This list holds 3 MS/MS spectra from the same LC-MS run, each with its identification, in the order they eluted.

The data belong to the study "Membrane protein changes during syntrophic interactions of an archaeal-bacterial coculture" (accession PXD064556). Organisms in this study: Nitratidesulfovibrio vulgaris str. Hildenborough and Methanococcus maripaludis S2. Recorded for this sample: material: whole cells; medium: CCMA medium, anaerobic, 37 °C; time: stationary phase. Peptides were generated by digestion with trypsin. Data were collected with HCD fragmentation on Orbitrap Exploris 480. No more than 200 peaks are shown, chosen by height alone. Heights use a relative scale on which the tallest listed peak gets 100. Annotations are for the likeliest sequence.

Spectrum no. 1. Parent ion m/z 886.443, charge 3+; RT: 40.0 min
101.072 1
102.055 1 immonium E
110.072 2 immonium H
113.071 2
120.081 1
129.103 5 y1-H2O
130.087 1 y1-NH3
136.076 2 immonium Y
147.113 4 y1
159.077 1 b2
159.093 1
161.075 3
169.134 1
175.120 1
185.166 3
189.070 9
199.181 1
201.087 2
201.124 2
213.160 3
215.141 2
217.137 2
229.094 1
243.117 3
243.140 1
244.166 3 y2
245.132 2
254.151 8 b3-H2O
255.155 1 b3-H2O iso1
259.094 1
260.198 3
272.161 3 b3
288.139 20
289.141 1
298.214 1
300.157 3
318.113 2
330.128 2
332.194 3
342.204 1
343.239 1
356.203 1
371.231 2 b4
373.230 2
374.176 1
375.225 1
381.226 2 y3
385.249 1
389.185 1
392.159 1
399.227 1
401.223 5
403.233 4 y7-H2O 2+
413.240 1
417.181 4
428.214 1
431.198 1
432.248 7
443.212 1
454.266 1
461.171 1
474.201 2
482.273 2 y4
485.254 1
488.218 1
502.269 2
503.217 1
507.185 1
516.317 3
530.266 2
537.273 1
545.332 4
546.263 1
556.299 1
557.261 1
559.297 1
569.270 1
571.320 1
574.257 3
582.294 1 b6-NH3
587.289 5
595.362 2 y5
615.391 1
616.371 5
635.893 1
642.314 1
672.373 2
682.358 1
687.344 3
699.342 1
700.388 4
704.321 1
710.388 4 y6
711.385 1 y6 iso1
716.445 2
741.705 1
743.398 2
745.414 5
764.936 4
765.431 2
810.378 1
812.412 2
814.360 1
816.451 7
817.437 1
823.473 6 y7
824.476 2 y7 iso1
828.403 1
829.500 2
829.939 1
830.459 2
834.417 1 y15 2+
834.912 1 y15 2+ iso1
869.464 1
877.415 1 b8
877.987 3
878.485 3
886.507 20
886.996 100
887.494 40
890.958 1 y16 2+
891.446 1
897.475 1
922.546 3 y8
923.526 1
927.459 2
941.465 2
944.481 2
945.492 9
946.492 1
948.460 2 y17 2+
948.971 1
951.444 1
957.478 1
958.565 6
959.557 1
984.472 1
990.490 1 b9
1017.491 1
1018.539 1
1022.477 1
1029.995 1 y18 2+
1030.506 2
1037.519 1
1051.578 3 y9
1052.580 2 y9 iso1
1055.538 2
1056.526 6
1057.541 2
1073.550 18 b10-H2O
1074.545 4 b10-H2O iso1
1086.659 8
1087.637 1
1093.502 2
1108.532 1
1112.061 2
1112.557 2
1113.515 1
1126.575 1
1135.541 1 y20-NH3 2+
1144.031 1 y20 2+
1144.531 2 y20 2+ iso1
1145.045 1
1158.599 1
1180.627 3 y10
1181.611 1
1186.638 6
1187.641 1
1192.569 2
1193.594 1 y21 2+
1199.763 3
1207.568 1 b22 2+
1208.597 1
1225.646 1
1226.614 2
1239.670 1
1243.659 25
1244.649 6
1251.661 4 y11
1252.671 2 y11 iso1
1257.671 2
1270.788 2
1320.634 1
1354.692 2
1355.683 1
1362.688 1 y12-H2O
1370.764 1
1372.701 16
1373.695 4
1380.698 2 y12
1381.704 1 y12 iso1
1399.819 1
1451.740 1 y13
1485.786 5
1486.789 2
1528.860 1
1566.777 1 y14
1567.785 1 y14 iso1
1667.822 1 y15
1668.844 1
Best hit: ASLVNNYDLTDAEAEEVLDLTHPK (secure, 99%)
Modifications: none | Backbone bonds with an ion: 21 of 23 | Source protein: dolichyl-phosphooligosaccharide-protein glycotransferase (MMP1424, Q6LXC8) | Species: Methanococcus maripaludis | Order not shown by the fragments: A1-S2
Likely also present: GMVIEGIQEAEALGDIK/2 at m/z 886.96, with b2 (189.070), y2 (260.198), b3 (288.139), y3 (375.225), b4 (401.223), y4 (432.248), b5 (530.266), y5 (545.332), b6 (587.289), y6 (616.371), y7 (745.414), y8 (816.451), y9 (945.492), b9 (957.478), y11 (1186.638), y12 (1243.659), y13 (1372.701), y14 (1485.786)

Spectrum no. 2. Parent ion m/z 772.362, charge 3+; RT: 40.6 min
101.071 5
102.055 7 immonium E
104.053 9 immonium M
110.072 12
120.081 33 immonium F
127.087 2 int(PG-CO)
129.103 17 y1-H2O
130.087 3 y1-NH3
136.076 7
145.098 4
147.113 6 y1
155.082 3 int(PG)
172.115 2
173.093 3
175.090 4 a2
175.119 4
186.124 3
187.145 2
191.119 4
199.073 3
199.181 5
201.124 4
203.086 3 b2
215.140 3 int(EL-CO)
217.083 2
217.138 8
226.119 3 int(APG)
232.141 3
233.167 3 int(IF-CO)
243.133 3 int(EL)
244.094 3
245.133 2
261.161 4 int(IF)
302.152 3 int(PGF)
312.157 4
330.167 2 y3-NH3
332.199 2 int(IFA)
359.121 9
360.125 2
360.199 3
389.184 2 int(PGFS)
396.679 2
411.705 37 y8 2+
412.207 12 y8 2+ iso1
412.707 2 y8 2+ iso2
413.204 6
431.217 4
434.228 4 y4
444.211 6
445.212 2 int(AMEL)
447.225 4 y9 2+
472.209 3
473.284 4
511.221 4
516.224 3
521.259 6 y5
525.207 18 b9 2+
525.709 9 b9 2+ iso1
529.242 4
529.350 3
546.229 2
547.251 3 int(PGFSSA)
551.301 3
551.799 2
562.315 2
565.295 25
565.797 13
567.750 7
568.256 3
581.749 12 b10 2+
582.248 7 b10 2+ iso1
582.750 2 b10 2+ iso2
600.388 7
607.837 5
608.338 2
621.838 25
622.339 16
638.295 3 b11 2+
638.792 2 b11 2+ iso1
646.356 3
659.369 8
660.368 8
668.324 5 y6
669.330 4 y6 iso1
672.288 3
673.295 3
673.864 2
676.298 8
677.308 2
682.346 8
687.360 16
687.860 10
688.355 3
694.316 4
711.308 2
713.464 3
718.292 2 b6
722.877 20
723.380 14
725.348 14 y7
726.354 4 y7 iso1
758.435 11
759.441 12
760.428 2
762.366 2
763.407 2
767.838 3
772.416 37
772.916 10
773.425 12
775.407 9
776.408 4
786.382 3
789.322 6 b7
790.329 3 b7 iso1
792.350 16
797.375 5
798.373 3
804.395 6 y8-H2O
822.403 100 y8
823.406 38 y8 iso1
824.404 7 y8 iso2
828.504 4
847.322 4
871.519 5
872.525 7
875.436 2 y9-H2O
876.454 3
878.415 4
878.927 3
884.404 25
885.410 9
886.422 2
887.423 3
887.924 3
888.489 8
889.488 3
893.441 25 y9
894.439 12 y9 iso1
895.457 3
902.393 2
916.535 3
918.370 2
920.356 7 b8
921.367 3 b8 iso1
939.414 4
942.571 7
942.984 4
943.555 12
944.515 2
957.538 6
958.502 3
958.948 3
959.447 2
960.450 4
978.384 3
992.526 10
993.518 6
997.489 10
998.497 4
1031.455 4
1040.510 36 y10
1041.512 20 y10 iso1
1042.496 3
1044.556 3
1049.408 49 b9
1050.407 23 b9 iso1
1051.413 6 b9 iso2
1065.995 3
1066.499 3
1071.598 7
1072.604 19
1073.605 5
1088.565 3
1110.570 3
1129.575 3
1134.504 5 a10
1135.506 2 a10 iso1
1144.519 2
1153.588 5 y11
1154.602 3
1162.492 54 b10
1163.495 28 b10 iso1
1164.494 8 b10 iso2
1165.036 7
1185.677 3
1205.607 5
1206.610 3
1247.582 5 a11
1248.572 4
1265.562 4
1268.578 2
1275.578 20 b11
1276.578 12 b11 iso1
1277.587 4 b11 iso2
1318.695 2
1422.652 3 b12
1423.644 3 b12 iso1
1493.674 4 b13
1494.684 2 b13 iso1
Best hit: AMDDREAMELIFAPGFSSAEK (secure, 99%)
Modifications: none | Backbone bonds with an ion: 14 of 20 | Source protein: Chemotaxis protein CheA (cheA-3, Q72AC5) | Species: Nitratidesulfovibrio vulgaris | Order not shown by the fragments: A1-M2, D3-E6, S18-E20
Likely also present: AGDDIEAIVWLQGR/2 at m/z 771.90, with y1 (175.119), y2 (232.141), b3 (244.094), b4 (359.121), y3 (360.199), b5 (472.209), y4 (473.284), y5 (659.369), b7 (672.288), y6 (758.435), y7 (871.519), y9 (1071.598)

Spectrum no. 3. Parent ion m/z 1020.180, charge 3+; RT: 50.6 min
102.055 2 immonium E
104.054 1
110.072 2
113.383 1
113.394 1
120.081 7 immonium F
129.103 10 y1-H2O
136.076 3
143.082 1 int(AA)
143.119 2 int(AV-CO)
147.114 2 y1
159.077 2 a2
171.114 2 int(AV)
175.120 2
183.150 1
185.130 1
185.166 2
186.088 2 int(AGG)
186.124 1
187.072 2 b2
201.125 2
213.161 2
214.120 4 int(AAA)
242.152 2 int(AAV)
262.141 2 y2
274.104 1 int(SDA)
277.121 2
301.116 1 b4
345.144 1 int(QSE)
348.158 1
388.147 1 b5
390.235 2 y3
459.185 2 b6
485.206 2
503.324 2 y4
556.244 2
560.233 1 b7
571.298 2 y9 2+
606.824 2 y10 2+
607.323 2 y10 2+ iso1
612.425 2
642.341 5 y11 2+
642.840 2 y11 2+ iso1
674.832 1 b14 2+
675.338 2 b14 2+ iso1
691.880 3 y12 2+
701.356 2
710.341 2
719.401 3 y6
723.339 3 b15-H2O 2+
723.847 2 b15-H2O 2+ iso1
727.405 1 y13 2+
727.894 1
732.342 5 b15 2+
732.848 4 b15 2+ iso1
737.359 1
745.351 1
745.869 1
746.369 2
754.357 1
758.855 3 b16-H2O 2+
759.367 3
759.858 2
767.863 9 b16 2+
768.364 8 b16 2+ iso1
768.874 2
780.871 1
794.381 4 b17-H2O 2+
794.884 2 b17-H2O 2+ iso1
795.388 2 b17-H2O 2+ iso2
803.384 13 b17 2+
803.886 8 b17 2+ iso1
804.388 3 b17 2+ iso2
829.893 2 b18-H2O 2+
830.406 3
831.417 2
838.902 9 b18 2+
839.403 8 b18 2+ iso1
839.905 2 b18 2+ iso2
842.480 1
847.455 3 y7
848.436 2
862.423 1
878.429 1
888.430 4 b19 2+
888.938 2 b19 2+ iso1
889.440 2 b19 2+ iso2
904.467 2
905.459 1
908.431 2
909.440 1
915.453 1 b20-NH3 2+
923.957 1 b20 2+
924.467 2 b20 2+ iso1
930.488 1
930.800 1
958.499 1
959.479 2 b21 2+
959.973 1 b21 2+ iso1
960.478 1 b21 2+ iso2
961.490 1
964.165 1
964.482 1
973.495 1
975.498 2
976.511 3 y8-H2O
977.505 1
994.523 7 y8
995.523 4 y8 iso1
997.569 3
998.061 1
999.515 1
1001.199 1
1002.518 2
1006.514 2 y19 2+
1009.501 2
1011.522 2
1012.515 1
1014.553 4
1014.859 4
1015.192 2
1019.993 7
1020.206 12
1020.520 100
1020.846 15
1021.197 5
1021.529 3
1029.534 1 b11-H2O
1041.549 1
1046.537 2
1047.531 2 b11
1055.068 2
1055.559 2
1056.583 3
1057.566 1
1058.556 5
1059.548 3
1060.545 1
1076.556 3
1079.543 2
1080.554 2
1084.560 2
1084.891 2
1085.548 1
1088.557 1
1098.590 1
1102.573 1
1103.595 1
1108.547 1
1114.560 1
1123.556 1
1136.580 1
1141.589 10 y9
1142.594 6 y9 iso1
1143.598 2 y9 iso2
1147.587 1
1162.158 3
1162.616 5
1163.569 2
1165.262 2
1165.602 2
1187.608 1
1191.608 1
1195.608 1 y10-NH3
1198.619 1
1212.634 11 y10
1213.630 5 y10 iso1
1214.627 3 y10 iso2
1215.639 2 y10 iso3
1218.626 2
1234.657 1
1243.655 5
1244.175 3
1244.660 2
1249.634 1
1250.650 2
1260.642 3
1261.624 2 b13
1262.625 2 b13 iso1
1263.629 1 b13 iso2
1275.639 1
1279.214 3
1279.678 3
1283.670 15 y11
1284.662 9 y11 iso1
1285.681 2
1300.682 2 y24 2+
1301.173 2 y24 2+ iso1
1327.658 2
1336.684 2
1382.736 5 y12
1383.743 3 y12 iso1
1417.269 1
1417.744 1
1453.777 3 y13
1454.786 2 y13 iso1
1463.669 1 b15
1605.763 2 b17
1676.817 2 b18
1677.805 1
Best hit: DAGGSATAFRLDVSDAAAVAAFFQSEIKDK (secure, 98%)
Modifications: none | Backbone bonds with an ion: 22 of 29 | Source protein: 3-oxoacyl-[acyl-carrier-protein] reductase (fabG, Q72CS7) | Species: Nitratidesulfovibrio vulgaris | Order not shown by the fragments: D1-A2, A8-L11, D12-V13, S25-E26